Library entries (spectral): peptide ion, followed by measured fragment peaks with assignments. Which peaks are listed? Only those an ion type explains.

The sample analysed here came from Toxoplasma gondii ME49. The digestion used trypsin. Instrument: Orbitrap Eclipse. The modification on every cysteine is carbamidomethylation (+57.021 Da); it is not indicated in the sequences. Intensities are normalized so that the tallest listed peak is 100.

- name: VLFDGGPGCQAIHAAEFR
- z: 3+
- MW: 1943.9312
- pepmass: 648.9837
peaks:
120.08 <79> <Imm-F>
175.12 <32> <y1>
185.16 <100> <a2>
213.16 <59> <b2>
226.12 <20> <y3++>
322.18 <26> <y2>
593.30 <34> <y5>
678.83 <61> <y12++>
679.33 <84> <y12++ M+1>
707.34 <30> <y13++>
730.37 <87> <y6>
735.85 <69> <y14++>
793.36 <53> <y15++>
843.45 <37> <y7>
866.90 <50> <y16++>
914.49 <33> <y8>
1042.55 <26> <y9>
Reliability: high

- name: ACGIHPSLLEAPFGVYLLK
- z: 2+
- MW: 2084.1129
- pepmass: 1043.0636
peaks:
110.07 <46> <Imm-H>
120.08 <9> <Imm-F>
129.10 <19> <y1-H2O>
130.09 <11> <y1-NH3>
136.08 <32> <Imm-Y>
147.11 <23> <y1>
217.13 <13> <internal-PF-CO>
232.07 <14> <b2>
235.12 <23> <internal-HP>
245.13 <13> <internal-PF>
260.20 <36> <y2>
277.15 <13> <internal-YL>
289.10 <41> <b3>
302.15 <38> <internal-PFG>
373.28 <19> <y3>
374.19 <19> <a4>
401.22 <21> <internal-PFGV>
402.18 <12> <b4>
511.25 <67> <a5>
536.35 <25> <y4>
539.24 <100> <b5>
564.28 <15> <internal-PFGVY>
575.29 <16> <b11++>
611.34 <15> <internal-PSLLEA>
677.37 <19> <internal-PFGVYL>
692.43 <12> <y6>
725.87 <21> <b14++>
775.40 <15> <b15++>
833.97 <27> <y15-NH3++>
836.41 <19> <b8>
936.56 <42> <y8>
949.49 <19> <b9>
1007.58 <18> <y9>
1008.59 <19> <y9 M+1>
1034.55 <11> <precursor-NH3++>
1078.54 <38> <b10>
1079.54 <39> <b10 M+1>
1136.65 <10> <y10>
1149.57 <99> <b11>
1546.89 <40> <y14>
1549.77 <12> <b15>
Reliability: high

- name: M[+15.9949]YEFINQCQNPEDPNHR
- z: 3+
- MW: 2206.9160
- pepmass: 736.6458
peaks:
110.07 <2> <Imm-H>
120.08 <3> <Imm-F>
133.04 <6> <Imm-C(cam)>
136.08 <4> <Imm-Y>
175.12 <11> <y1>
243.11 <8> <internal-NQ>
247.11 <9> <b2-CH4SO>
262.14 <5> <y4++>
277.12 <3> <internal-EF>
283.11 <25> <a2>
289.10 <8> <internal-QC>
311.11 <22> <b2>
312.18 <3> <y2>
342.13 <6> <internal-PED>
376.15 <8> <b3-CH4SO>
403.14 <6> <internal-NQC>
417.16 <3> <internal-QCQ>
432.70 <13> <y7++>
440.15 <20> <b3>
506.25 <6> <y4-NH3>
523.27 <100> <y4>
587.22 <8> <b4>
636.31 <4> <b5-CH4SO>
638.30 <12> <y5>
700.30 <5> <b5>
749.34 <3> <y6-H2O>
754.81 <3> <y12++>
767.35 <7> <y6>
847.38 <4> <y7-NH3>
864.40 <57> <y7>
884.89 <4> <y14++>
949.43 <3> <y15++>
961.41 <4> <y8-NH3>
978.44 <15> <y8>
1089.47 <4> <y9-NH3>
1106.50 <7> <y9>
1266.52 <8> <y10>
Reliability: high

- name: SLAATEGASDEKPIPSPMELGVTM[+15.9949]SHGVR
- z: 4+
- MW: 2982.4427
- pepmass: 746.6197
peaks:
173.13 <100> <a2>
175.12 <6> <y1>
201.12 <49> <b2>
203.10 <6> <internal-TE-CO>
226.12 <5> <internal-AAT-H2O>
229.10 <6> <internal-PM>
231.10 <7> <internal-TE>
244.13 <6> <internal-AAT>
272.16 <30> <b3>
288.12 <6> <internal-TEG>
331.21 <6> <y3>
343.20 <5> <b4>
358.15 <12> <internal-PME>
402.20 <8> <y7++>
451.74 <5> <y8++>
468.28 <7> <y4>
477.24 <5> <y13+++>
480.24 <6> <y9++>
536.79 <8> <y10++>
542.24 <8> <internal-PSPME>
555.30 <11> <y5>
638.34 <5> <y6-CH4SO>
683.35 <8> <b8-H2O>
702.34 <7> <y6>
715.36 <32> <y13++>
739.40 <14> <y7-CH4SO>
775.40 <7> <y15-CH4SO++>
798.40 <13> <y15-H2O++>
803.39 <23> <y7>
807.40 <33> <y15++>
895.48 <23> <y9-CH4SO>
902.46 <10> <y8>
912.47 <15> <y17++>
959.48 <42> <y9>
1008.56 <11> <y10-CH4SO>
1072.57 <16> <y10>
1137.62 <5> <y11-CH4SO>
1142.07 <11> <y21++>
1174.10 <5> <y23-CH4SO++>
1201.61 <15> <y11>
1206.10 <13> <y23++>
1270.62 <5> <y24++>
1429.70 <5> <y13>
1613.79 <9> <y15>
Reliability: high